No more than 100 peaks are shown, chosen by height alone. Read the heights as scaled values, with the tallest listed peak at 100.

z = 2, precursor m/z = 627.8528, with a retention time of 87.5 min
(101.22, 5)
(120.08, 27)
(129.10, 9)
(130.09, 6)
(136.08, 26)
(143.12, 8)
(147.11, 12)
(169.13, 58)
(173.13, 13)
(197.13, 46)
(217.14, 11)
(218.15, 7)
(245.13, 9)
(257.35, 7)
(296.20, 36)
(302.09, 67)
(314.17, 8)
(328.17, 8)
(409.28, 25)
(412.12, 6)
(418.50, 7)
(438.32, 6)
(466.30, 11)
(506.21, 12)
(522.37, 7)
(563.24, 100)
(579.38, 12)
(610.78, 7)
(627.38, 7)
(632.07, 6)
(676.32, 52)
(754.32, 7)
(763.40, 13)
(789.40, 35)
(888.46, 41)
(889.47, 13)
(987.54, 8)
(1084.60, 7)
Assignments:
506.21 → y4
563.24 → y5
676.32 → y6
789.40 → y7
888.46 → y8
987.54 → y9
1084.60 → y10
466.30 → b5
579.38 → b6
143.12 → a2
296.20 → internal PVV
409.28 → internal LPVV
889.47 → y8 M+1
Leading candidate: GLPVVLLGGC[Carbamidomethyl]NR (very strong)
Mods: carbamidomethylation on C10 | Elemental formula: C54H95N17O15S | Precursor error: -0.3 ppm | Organism: Liquorilactobacillus hordei | Precursor neutral mass: 1253.691 Da

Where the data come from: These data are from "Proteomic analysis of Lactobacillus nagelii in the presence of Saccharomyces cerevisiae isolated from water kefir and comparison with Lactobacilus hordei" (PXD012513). Conditions of this sample: organism: Liquorilactobacillus hordei; strain: TMW 1.1822; material: whole culture cells; treatment: none (single culture); time: 10 hour; medium: water kefir medium. enzyme=trypsin. Fragmentation was carried out by HCD, with Q Exactive HF as the instrument.